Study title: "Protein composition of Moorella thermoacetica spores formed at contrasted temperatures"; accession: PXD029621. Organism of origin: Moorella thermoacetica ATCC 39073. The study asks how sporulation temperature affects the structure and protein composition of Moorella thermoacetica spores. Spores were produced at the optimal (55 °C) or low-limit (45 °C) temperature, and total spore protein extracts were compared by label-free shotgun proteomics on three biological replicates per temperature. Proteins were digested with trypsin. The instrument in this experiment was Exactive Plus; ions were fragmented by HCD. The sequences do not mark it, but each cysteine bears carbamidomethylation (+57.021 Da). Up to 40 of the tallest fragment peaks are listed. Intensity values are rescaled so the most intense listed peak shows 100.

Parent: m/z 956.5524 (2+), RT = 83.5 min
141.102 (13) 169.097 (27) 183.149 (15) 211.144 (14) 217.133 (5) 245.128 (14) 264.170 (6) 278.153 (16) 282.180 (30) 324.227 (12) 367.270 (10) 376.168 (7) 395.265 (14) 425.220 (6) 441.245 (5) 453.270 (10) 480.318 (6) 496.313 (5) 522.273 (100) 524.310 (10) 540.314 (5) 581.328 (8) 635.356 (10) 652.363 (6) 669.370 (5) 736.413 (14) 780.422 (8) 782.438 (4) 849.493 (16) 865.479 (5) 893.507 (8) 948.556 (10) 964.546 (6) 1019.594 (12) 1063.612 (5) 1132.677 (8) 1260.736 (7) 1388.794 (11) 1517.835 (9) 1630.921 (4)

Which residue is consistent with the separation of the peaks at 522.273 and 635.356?
Subtraction gives 113.083, which matches the residue mass of leucine or isoleucine (L/I) (113.084).

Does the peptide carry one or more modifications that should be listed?
Modifications to report: none.

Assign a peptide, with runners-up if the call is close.
  APILEGAQLAVLTIPFMK, almost certain, 99%

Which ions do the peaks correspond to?
y2 (278.153), y3 (425.220), y4 (522.273), y5 (635.356), y7 (849.493), y8 (948.556), y9 (1019.594), y10 (1132.677), y11 (1260.736), y13 (1388.794), y14 (1517.835), y15 (1630.921), b2 (169.097), b3 (282.180), b4 (395.265), b5 (524.310), b6 (581.328), b7 (652.363), b8 (780.422), b9 (893.507), b10 (964.546), b11 (1063.612), b3-H2O (264.170), a2 (141.102), a4 (367.270), a5 (496.313), int(PI-CO) (183.149), int(PI) (211.144), int(PF-CO) (217.133), int(PF) (245.128), int(PIL) (324.227), int(PFM) (376.168), int(PILE) (453.270)

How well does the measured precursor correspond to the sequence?
The deviation from the calculated m/z of 956.5524 is 0.0 ppm.

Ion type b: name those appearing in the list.
b2, b3, b4, b5, b6, b7, b8, b9, b10 and b11.